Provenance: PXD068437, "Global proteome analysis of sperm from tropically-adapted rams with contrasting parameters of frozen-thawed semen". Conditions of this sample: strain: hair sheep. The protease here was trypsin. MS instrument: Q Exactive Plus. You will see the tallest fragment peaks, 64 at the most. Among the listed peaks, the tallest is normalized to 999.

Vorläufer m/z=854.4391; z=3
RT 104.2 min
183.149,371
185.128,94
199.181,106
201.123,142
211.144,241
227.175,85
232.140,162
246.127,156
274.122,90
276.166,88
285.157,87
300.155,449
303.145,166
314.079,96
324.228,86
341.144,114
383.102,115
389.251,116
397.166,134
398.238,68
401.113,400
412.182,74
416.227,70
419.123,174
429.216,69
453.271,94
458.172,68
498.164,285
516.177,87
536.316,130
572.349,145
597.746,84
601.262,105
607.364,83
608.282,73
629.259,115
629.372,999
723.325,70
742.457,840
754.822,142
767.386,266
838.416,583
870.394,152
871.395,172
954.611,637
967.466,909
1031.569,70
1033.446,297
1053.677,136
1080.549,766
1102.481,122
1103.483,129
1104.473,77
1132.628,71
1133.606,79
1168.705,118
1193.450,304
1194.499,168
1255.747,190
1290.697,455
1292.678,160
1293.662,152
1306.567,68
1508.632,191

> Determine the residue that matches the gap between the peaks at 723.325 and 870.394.
Measured gap 147.069 versus residue mass 147.068: a match to phenylalanine (F).

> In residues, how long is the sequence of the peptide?
It contains 22 residues.

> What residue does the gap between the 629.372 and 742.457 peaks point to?
Between the peaks lies a gap of 113.085, matching leucine or isoleucine (L/I), for which the residue mass is 113.084.

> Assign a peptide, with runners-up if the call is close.
1) MQHPQTFYC(cam)ISDVVIIGNILGR	0.99

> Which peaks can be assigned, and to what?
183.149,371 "none"
185.128,94 "none"
199.181,106 "none"
201.123,142 "none"
211.144,241 "none"
227.175,85 "none"
232.140,162 "y(2)+"
246.127,156 "none"
274.122,90 "none"
276.166,88 "none"
285.157,87 "internal IGN"
300.155,449 "none"
303.145,166 "none"
314.079,96 "none"
324.228,86 "none"
341.144,114 "none"
383.102,115 "none"
389.251,116 "none"
397.166,134 "b(3)+"
398.238,68 "internal IIGN"
401.113,400 "none"
412.182,74 "none"
416.227,70 "none"
419.123,174 "none"
429.216,69 "none"
453.271,94 "none"
458.172,68 "none"
498.164,285 "none"
516.177,87 "none"
536.316,130 "none"
572.349,145 "y(5)+"
597.746,84 "none"
601.262,105 "none"
607.364,83 "none"
608.282,73 "none"
629.259,115 "none"
629.372,999 "y(6)+"
723.325,70 "b(6)+"
742.457,840 "y(7)+"
754.822,142 "b(12)++"
767.386,266 "none"
838.416,583 "none"
870.394,152 "b(7)+"
871.395,172 "none"
954.611,637 "y(9)+"
967.466,909 "none"
1031.569,70 "none"
1033.446,297 "b(8)+"
1053.677,136 "y(10)+"
1080.549,766 "none"
1102.481,122 "none"
1103.483,129 "none"
1104.473,77 "none"
1132.628,71 "none"
1133.606,79 "none"
1168.705,118 "y(11)+"
1193.450,304 "none"
1194.499,168 "none"
1255.747,190 "y(12)+"
1290.697,455 "none"
1292.678,160 "none"
1293.662,152 "none"
1306.567,68 "b(10)+"
1508.632,191 "b(12)+"

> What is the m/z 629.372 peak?
mz=629.372; ion=y(6)+; description=the last 6 residues (GNILGR), charge 1+